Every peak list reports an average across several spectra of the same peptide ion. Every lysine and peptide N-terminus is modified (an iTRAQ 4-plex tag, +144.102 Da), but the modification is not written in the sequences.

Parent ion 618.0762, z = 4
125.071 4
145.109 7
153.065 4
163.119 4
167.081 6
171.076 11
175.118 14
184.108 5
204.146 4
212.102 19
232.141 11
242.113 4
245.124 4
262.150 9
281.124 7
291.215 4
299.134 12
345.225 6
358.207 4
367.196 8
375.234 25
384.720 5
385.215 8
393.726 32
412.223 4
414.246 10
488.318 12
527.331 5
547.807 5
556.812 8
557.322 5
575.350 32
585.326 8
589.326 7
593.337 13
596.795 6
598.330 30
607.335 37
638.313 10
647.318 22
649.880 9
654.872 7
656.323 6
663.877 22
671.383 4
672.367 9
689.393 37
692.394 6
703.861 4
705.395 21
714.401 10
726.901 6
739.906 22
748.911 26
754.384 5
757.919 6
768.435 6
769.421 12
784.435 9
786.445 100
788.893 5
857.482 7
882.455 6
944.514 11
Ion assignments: [(175.118, "y1+"), (262.150, "y2+"), (375.234, "y3+"), (488.318, "y4+"), (575.350, "y5+"), (689.393, "y6+"), (786.445, "y7+"), (393.726, "y7++"), (857.482, "y8+"), (944.514, "y9+"), (232.141, "b1+"), (345.225, "b2+"), (882.455, "b6+"), (656.323, "b11++"), (245.124, "y2-NH3+"), (358.207, "y3-NH3+"), (671.383, "y6-H2O+"), (672.367, "y6-NH3+"), (768.435, "y7-H2O+"), (769.421, "y7-NH3+"), (384.720, "y7-H2O++"), (385.215, "y7-NH3++"), (414.246, "b3-H3PO4+"), (527.331, "b4-H3PO4+"), (556.812, "b10-H3PO4++"), (596.795, "b10-H2O++"), (607.335, "b11-H3PO4++"), (647.318, "b11-H2O++"), (663.877, "b12-H3PO4++"), (703.861, "b12-H2O++"), (714.401, "b13-H3PO4++"), (754.384, "b13-H2O++"), (757.919, "b14-H3PO4++"), (204.146, "a1+"), (184.108, "PN-CO internal"), (212.102, "PN internal"), (242.113, "PGS internal"), (281.124, "PNS-H2O internal"), (299.134, "PNS internal"), (412.223, "TRPG internal"), (145.109, "whole tag"), (557.322, "b10-H3PO4++ 13C")]
Candidate: SIS(ph)LTRPGSSTLTSAPNSILSR
Reliability: 80%
Other contenders: SISLT(ph)RPGSSTLTSAPNSILSR, probability 5%; SISLTRPGSS(ph)TLTSAPNSILSR, probability 5%
These differ only in where the modification sits.
Source protein: Pleckstrin homology domain-containing family A member 2 (Plekha2, Q9ERS5)

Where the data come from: The sample material stems from Mus musculus. These are HCD spectra.